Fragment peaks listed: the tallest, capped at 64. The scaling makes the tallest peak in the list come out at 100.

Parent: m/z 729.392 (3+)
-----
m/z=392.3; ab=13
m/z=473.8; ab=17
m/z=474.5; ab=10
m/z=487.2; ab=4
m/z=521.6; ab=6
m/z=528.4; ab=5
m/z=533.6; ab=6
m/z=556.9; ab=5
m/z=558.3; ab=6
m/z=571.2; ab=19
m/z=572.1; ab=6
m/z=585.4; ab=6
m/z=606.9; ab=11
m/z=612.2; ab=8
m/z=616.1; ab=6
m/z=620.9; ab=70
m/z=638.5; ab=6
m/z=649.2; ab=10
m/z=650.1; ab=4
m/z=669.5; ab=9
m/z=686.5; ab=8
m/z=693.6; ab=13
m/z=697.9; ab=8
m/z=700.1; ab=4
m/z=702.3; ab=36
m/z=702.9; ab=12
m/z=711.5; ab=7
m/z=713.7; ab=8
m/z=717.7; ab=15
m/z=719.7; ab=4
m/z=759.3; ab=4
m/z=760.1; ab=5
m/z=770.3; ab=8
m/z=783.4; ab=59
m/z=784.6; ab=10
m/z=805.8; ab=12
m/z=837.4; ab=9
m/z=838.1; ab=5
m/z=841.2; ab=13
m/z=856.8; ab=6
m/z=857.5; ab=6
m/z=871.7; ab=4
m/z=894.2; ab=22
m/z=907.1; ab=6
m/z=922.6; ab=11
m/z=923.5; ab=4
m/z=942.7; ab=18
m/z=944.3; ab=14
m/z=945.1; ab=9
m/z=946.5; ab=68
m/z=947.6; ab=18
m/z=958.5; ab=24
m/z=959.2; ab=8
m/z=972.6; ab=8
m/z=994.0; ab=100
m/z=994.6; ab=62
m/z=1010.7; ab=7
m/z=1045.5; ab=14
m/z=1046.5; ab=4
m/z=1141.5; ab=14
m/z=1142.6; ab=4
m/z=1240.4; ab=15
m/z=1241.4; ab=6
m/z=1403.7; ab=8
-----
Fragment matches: 686.5 y6, 783.4 y7 +P, 392.3 y7^2+, 946.5 y8 +Y, 473.8 y8^2+, 1045.5 y9 +V, 759.3 y13^2+, 837.4 y14^2+ +R, 894.2 y15^2+ +I, 958.5 y16^2+ +E, 994.0 y17^2+ +A, 1141.5 b10, 571.2 b10^2+, 1240.4 b11 +V, 620.9 b11^2+, 702.3 b12^2+ +Y, 856.8 b15^2+ +PLV, 669.5 b6 or y6-NH3, 784.6 y7 isotope, 947.6 y8 isotope, 1046.5 y9 isotope, 1142.6 b10 isotope, 1241.4 b11 isotope
Shortlist:
1. AQAEIRPDEMVYPLVVIDK (confidence 99%)
Elemental formula: C98H160N24O30S; Calculated monoisotopic mass: 2185.1453 Da; Cleavages seen: 10 of 18; Protein match: Kynurenine formamidase (kynB_2, A0A136WCL2); Position in protein: 80-98; Organism: Anaerotignum neopropionicum; Precursor neutral mass: 2185.154 Da; Residues the ladder does not order: A1-Q2, P7-M10, L14-V15, V16-K19

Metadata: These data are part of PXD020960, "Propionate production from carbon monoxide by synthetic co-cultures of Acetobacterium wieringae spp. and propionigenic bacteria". Species in the dataset: Acetobacterium wieringae and Anaerotignum neopropionicum DSM 3847. Digestion protease: trypsin. How were the spectra acquired? On LTQ Orbitrap, using CID. Expect fragment mass errors of up to 0.5 m/z.